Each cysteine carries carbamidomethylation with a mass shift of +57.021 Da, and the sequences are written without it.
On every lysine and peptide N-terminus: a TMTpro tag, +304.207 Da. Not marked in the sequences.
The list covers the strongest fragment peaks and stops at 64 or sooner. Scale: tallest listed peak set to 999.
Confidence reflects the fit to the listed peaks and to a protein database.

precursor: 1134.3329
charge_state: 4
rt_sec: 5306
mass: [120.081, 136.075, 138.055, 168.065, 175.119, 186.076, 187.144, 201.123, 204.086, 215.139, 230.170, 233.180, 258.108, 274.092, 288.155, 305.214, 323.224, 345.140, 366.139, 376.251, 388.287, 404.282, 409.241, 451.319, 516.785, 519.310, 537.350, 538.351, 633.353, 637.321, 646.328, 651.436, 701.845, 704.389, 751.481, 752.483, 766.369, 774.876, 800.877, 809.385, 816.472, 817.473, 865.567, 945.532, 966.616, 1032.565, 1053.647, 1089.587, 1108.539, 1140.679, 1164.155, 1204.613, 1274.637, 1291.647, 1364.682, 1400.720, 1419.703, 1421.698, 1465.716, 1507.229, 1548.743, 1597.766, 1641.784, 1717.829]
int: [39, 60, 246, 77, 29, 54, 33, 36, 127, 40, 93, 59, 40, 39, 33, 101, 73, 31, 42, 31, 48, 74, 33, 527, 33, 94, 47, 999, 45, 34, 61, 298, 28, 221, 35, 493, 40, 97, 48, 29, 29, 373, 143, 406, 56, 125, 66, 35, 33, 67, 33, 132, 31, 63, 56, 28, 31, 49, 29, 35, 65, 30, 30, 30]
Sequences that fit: {"VDNALQSGN[Deamidated]SQESVTEQDSKDSTYSLSSTLTLSK via the M+1 peak": 0.90}
PTMs: deamidation on N9; Calculated monoisotopic mass: 4532.3075 Da; Explained intensity: 73%; Cleavages seen: 21 of 33
Assigned peaks: 136.075 = immonium Y | 187.144 = internal TL-CO | 201.123 = internal VT | 215.139 = internal TL | 258.108 = internal QE | 288.155 = internal SVT | 305.214 = whole tag | 345.140 = internal SQE | 404.282 = b1 | 451.319 = y1 | 519.310 = b2 | 538.351 = y2 | 633.353 = b3 | 651.436 = y3 | 704.389 = b4 | 752.483 = y4 | 817.473 = b5 | 865.567 = y5 | 945.532 = b6 | 966.616 = y6 | 1032.565 = b7 | 1053.647 = y7 | 1089.587 = b8 | 1140.679 = y8 | 1204.613 = b9 | 1291.647 = b10 | 1419.703 = b11 | 1421.698 = b21²⁺ | 1507.229 = b23-NH3²⁺ | 1548.743 = b12 | 1717.829 = b14-NH3

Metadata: Sample source (organism): Homo sapiens. Proteins were cut into peptides with trypsin. Recorded with HCD fragmentation (instrument: Orbitrap Exploris 480).